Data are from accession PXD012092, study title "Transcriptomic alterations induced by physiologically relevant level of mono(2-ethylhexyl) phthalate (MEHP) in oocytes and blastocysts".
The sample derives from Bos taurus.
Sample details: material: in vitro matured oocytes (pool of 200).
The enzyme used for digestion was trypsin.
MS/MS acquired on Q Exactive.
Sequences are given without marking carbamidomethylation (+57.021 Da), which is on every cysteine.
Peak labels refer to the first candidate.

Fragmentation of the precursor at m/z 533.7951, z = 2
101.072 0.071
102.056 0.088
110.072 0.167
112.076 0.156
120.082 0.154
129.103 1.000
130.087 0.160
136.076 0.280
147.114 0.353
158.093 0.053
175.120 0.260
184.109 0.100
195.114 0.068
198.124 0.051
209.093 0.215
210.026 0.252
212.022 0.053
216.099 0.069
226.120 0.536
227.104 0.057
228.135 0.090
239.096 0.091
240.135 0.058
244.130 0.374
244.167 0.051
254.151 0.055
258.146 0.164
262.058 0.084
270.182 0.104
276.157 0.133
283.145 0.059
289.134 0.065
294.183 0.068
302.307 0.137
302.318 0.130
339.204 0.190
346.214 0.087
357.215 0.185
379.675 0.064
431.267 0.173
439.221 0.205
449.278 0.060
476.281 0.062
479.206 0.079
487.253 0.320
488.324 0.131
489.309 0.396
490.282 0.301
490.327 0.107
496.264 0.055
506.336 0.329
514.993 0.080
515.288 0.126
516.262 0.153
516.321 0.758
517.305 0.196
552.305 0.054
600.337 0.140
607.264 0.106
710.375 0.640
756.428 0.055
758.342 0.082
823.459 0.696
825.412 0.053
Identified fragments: 102.06 immonium E, 129.10 y1-H2O, 130.09 y1-NH3, 136.08 immonium Y, 147.11 y1, 226.12 b2-H2O, 227.10 b2-NH3, 244.13 b2, 258.15 b5++, 276.16 y2, 339.20 b3-H2O, 357.22 b3, 439.22 y3, 476.28 y8++, 515.29 b5, 552.31 y4, 710.38 y6, 823.46 y7
Putative IDs:
1. DKLGTIYEK (confidence 99%)
Calculated mass: 1065.5706 Da
Precursor mass error: +4.7 ppm
Backbone bonds with an ion: 7 of 8
Precursor neutral mass: 1065.576 Da
Residues whose order the peaks leave open: G4-T5